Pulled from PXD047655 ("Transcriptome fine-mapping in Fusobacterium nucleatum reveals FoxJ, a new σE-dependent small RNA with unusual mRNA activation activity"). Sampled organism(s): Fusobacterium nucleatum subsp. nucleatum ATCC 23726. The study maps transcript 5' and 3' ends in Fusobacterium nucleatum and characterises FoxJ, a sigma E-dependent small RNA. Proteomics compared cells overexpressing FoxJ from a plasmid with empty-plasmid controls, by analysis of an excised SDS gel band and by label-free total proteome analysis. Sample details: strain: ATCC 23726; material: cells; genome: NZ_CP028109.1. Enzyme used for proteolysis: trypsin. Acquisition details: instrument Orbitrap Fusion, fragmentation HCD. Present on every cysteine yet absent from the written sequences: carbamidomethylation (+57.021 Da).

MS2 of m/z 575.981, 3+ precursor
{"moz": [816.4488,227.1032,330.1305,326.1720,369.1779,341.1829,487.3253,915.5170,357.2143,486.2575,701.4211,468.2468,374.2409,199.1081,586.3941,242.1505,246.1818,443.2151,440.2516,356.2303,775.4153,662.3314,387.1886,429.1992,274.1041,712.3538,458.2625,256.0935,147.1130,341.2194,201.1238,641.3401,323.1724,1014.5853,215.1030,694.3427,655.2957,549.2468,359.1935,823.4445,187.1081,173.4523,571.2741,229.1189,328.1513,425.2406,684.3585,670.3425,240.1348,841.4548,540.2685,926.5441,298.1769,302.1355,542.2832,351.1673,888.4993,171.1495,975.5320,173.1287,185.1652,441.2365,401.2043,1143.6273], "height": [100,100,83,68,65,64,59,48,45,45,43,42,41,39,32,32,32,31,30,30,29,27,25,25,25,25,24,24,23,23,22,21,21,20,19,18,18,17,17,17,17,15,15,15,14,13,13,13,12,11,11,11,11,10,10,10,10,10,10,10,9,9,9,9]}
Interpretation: EGSLVPEVVDDVIQVK
Estimated probability: 0.99
Close rivals: -
Molecular formula: C76H128N18O27 | Monoisotopic mass: 1724.9196 Da | Species: Fusobacterium nucleatum | Measured neutral mass: 1724.921 Da | Order not shown by the fragments: E1-S3
Annotation: 816.4488 = y7 | 227.1032 = int(PE) | 330.1305 = int(VDD) | 326.1720 = int(VPE) | 369.1779 = b4-18 | 487.3253 = y4 | 915.5170 = y8 | 357.2143 = y3-17 | 486.2575 = b5 | 701.4211 = y6 | 468.2468 = b5-18 | 374.2409 = y3 | 199.1081 = int(PE-28) | 586.3941 = y5 | 242.1505 = int(IQ) | 246.1818 = y2 | 443.2151 = int(EVVD) | 356.2303 = y3-18 | 387.1886 = b4 | 429.1992 = int(VVDD) | 274.1041 = b3 | 712.3538 = b7 | 458.2625 = y8^2+ | 256.0935 = b3-18 | 147.1130 = y1 | 341.2194 = int(VIQ) | 201.1238 = int(SL) | 1014.5853 = y9 | 215.1030 = int(VD) | 694.3427 = b7-18 | 655.2957 = int(PEVVDD) | 359.1935 = a4 | 187.1081 = int(VD-28) | 229.1189 = int(EV) | 425.2406 = int(VPEV) | 684.3585 = a7 | 540.2685 = int(PEVVD) | 173.1287 = int(SL-28) | 1143.6273 = y10